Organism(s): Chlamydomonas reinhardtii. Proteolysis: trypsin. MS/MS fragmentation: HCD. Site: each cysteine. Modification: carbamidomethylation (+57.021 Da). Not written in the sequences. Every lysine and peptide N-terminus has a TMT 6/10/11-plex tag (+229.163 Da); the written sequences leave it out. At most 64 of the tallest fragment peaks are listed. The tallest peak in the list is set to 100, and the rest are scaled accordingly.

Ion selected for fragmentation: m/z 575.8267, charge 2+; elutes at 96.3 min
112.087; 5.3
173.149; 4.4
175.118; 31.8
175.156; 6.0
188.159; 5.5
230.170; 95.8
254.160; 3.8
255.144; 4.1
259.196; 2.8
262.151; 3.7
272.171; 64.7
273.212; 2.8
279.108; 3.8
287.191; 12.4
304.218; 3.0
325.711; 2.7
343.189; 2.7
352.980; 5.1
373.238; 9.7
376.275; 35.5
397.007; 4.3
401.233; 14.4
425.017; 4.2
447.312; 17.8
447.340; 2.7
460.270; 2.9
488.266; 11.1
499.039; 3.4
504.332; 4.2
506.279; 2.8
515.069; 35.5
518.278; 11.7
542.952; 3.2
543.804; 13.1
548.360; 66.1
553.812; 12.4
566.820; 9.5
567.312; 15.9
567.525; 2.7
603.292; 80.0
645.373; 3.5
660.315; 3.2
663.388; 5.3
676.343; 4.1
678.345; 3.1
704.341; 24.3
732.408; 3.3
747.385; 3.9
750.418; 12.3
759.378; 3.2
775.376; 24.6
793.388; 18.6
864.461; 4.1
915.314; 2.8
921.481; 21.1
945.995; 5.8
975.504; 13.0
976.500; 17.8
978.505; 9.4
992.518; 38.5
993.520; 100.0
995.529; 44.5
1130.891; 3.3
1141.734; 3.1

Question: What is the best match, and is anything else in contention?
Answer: GNSDTAK
Confidence in the match: 0.99

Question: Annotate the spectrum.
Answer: {"230.17": "whole tag", "259.20": "a1", "287.19": "b1", "373.24": "a2", "376.28": "y1", "401.23": "b2", "447.31": "y2", "460.27": "a3", "488.27": "b3", "548.36": "y3", "566.82": "prec-H2O²⁺", "567.31": "prec-NH3²⁺", "603.29": "b4", "645.37": "y4-H2O", "663.39": "y4", "676.34": "a5", "704.34": "b5", "732.41": "y5-H2O", "747.39": "a6", "750.42": "y5", "775.38": "b6", "864.46": "y6"}

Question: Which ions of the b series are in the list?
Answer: b1, b2, b3, b4, b5 and b6.

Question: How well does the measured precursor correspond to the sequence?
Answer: The mass error is -0.6 ppm, as the calculated m/z is 575.8270.

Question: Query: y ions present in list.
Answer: y1, y2, y3, y4, y5 and y6.

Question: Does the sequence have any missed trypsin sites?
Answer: Zero missed sites.